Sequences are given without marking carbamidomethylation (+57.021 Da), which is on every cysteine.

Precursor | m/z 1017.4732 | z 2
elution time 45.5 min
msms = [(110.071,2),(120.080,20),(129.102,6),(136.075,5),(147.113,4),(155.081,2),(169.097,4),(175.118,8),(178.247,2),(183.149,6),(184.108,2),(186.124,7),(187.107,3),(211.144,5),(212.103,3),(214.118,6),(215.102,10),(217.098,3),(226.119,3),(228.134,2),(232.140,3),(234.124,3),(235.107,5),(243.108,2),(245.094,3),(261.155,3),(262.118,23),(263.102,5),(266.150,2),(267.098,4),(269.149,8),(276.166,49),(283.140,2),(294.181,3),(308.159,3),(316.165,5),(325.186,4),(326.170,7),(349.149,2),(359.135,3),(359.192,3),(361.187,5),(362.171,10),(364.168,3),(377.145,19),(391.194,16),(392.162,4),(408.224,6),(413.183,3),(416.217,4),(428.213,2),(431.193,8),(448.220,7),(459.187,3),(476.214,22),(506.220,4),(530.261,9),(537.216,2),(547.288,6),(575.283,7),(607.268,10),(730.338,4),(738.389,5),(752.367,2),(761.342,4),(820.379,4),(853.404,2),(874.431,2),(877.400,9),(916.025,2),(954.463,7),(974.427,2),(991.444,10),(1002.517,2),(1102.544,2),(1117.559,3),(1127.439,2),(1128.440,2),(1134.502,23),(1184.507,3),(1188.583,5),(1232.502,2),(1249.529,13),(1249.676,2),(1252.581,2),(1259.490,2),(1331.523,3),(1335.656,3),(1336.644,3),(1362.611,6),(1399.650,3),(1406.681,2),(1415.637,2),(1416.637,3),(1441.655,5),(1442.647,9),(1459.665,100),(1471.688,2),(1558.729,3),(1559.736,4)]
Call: VDFNVPLDE[+14.0157]NGNVTDDTR
Confidence: 90%
Modifications: methylation on E9; Formula: C85H132N24O34; Precursor error: -0.9 ppm; Cleavages seen: 15 of 17; Source protein: Phosphoglycerate kinase (pgk, A0A2D3L615); Species: Prevotella intermedia; Observed mass: 2032.932 Da; Residues whose order the peaks leave open: V1-D2, N12-V13
Fragment annotation:
  175.12 y(1)
  276.17 y(2)
  391.19 y(3)
  506.22 y(4)
  607.27 y(5)
  820.38 y(7)
  877.40 y(8)
  991.44 y(9)
  1134.50 y(10)
  1249.53 y(11)
  1362.61 y(12)
  1459.67 y(13)
  730.34 y(13)(2+)
  1558.73 y(14)
  215.10 b(2)
  362.17 b(3)
  476.21 b(4)
  575.28 b(5)
  1232.50 y(11)-17
  1441.66 y(13)-18
  1442.65 y(13)-17
  459.19 b(4)-17
  187.11 a(2)
  448.22 a(4)
  547.29 a(5)
  183.15 internal PL-28
  186.12 internal NV-28
  211.14 internal PL
  214.12 internal NV
  234.12 internal FN-28
  235.11 internal DF-28
  262.12 internal FN
  263.10 internal DF
  326.17 internal PLD
  361.19 internal FNV
  377.15 internal DFN
  120.08 F immonium
  1559.74 y(14) iso1

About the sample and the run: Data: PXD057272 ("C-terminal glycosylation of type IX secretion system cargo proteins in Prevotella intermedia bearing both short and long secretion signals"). The sample was taken from Prevotella intermedia ATCC 25611 = DSM 20706. Conditions of this sample: strain: ATCC 25611; medium: brain-heart infusion and tryptic soy broth with hemin, vitamin K and cysteine; time: 24 h growth. The digesting enzyme was trypsin. Recorded on Orbitrap Fusion Lumos.